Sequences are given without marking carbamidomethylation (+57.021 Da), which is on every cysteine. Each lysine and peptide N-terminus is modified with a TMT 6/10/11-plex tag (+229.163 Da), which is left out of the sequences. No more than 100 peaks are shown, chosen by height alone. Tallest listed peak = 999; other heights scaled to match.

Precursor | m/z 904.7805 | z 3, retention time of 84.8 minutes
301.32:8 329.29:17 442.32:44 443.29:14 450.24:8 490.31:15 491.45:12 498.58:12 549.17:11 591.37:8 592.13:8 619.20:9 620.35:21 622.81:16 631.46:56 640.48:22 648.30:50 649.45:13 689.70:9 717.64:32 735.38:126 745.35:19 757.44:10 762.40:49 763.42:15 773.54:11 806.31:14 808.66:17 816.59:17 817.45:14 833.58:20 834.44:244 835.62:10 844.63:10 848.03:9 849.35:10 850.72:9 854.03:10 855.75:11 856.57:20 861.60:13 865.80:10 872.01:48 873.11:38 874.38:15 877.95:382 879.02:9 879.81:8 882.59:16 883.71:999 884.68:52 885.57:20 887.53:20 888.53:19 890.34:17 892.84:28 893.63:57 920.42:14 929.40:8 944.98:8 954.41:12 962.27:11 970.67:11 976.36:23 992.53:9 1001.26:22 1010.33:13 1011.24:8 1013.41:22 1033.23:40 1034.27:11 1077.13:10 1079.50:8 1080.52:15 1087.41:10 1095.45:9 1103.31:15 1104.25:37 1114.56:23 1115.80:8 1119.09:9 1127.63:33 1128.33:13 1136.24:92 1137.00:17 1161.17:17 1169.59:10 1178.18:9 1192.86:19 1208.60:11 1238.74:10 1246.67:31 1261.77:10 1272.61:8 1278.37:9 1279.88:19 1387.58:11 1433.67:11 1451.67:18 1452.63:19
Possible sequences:
1) VIPSFM[Oxidation]CQAGDFTNHNGTGGK [0.99]
Modifications: oxidation on M6
Molecular formula: C111[13C]8H184N30[15N]2O36S2
Calculated mass: 2711.3202 Da
Error: -0.2 ppm
Intensity explained: 10%
Order taken from the database: V1-I2, P3-F12, N14-H15, G17-K21
Peak labels: y5 at 648.30; y6 at 762.40; y8 at 1013.41; y9 at 1114.56; y19(2+) at 1136.24; b2 at 442.32; b16(2+) at 1033.23; b2 M+1 at 443.29; y5 M+1 at 649.45; y6 M+1 at 763.42

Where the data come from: The sample was prepared from Homo sapiens. Conditions of this sample: fraction: 17. Peptides were generated by digestion with trypsin. Spectra from Orbitrap Fusion Lumos, fragmentation method CID. Low-resolution MS/MS; allow 0.5 m/z on fragment masses.